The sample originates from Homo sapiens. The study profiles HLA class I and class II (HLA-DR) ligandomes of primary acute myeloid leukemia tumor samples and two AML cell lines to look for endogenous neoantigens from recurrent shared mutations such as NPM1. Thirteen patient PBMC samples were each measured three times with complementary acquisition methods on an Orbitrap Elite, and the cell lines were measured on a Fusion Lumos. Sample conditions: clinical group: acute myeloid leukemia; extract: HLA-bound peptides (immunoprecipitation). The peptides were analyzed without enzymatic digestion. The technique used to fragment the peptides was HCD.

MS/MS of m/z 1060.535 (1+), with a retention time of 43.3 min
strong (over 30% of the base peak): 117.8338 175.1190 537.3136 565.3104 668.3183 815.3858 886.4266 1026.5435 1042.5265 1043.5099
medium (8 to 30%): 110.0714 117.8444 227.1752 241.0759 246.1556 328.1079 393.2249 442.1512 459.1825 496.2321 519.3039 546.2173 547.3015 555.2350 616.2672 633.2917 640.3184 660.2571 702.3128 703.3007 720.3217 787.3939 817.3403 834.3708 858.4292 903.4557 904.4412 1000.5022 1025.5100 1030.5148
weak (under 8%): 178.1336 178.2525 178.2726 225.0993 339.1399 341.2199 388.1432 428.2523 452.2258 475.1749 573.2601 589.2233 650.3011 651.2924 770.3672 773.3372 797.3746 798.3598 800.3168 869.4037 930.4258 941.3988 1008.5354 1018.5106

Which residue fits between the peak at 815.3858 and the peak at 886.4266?
Here the gap is 71.0408, a match for alanine (A) with its residue mass of 71.0371.

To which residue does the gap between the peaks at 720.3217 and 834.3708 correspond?
A difference of 114.0491 is observed; it matches asparagine (N), residue mass 114.0429.

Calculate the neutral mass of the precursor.
The neutral mass is 1059.528 Da, from (m/z − 1.00728) × 1.

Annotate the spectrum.
immonium H = 110.07, y1 = 175.12, SH internal = 225.10, b2 = 227.18, HC internal = 241.08, y2 = 246.16, SHC internal = 328.11, NSH internal = 339.14, b3 = 341.22, HCF internal = 388.14, y3 = 393.22, b4 = 428.25, NSHC internal = 442.15, LNSH internal = 452.23, HCFA internal = 459.18, SHCF internal = 475.17, y4 = 496.23, a5 = 537.31, b5-H2O = 547.30, b5 = 565.31, y5-NH3 = 616.27, y5 = 633.29, b6-H2O = 650.30, b6-NH3 = 651.29, b6 = 668.32, y6-H2O = 702.31, y6-NH3 = 703.30, y6 = 720.32, a7 = 787.39, b7-H2O = 797.37, b7-NH3 = 798.36, b7 = 815.39, y7-NH3 = 817.34, y7 = 834.37, a8 = 858.43, b8-NH3 = 869.40, b8 = 886.43, y8-NH3 = 930.43, prec-H2O = 1042.53, prec-NH3 = 1043.51

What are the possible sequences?
ILNSHCFAR (confidence 0.99)